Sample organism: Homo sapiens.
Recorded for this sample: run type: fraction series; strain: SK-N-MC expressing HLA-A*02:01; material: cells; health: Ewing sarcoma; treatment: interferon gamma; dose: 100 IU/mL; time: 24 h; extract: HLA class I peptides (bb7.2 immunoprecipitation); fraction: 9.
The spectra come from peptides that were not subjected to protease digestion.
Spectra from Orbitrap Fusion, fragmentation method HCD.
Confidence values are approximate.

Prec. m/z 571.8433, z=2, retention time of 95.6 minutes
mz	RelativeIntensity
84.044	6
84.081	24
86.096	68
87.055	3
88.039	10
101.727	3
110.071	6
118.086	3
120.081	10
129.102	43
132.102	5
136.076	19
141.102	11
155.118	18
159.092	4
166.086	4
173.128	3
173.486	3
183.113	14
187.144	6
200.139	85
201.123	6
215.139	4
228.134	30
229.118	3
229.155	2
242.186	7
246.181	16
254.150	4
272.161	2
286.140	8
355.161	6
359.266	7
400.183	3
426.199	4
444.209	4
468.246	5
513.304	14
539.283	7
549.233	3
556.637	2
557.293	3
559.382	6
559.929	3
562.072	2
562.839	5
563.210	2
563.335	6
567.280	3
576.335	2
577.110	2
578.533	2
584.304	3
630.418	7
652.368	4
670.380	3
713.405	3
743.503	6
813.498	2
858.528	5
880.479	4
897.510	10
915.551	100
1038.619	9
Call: NIGDLASILKV (near certain)
Calculated mass: 1141.6707 Da
Cleavages seen: 8 of 10
Source protein: Cleavage stimulation factor subunit 3 (CSTF3, Q12996)
Protein's organism: Homo sapiens
Peak identities: immonium K-NH3 84.081, immonium L/I 86.096, a1 87.055, immonium D 88.039, y1 118.086, internal SI-CO 173.128, internal SI-H2O 183.113, a2 200.139, internal SI 201.123, b2 228.134, internal DL 229.118, y2-NH3 229.155, internal LK 242.186, y2 246.181, internal LAS-H2O 254.150, internal LAS 272.161, internal IGD 286.140, y3 359.266, b4 400.183, b10(2+) 513.304, y5 559.382, parent-H2O(2+) 562.839, parent-NH3(2+) 563.335, b6-NH3 567.280, b6 584.304, y6 630.418, y7 743.503, y8 858.528, b9-NH3 880.479, b9 897.510, y9 915.551